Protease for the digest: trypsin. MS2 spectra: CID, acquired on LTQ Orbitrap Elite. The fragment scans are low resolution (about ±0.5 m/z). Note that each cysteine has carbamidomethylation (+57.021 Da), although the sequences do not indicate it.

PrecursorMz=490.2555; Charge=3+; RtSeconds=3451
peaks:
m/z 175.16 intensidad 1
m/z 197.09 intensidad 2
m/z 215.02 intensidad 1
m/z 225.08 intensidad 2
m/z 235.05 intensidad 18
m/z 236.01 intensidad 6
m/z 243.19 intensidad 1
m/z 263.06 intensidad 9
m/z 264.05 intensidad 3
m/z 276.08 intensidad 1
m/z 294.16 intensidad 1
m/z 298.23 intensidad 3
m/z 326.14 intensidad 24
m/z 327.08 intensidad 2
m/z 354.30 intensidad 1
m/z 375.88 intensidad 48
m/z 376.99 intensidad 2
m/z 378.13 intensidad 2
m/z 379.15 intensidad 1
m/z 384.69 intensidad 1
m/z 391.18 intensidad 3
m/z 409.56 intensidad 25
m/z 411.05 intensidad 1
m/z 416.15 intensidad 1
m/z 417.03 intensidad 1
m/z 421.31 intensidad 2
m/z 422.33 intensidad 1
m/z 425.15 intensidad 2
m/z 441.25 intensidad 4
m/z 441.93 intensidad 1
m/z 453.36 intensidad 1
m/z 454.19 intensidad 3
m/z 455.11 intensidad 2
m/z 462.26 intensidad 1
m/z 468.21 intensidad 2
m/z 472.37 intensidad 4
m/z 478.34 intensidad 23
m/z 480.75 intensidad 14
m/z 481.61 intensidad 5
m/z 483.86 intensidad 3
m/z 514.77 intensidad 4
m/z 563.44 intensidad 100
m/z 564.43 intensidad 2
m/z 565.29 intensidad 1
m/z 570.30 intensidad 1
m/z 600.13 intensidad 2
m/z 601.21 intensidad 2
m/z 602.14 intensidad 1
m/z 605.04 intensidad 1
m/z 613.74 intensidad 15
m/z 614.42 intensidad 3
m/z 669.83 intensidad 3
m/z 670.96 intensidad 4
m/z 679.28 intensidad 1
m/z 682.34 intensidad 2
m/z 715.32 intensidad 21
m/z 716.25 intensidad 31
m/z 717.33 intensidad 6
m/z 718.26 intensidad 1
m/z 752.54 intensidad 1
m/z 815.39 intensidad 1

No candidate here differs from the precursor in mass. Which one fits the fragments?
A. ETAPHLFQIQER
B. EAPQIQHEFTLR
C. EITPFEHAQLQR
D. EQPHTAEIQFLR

Answer: C, EITPFEHAQLQR. Series b and y, matched ions: 3 for A, 2 for B, 10 for C and 3 for D.

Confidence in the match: almost certain
Fragment matches:
- b(3)-H2O, 326.14
- y(9) 3+, 375.88
- y(10) 3+, 409.56
- b(8)-H2O 2+, 454.19
- y(8) 2+, 514.77
- y(9) 2+, 563.44
- y(10) 2+, 613.74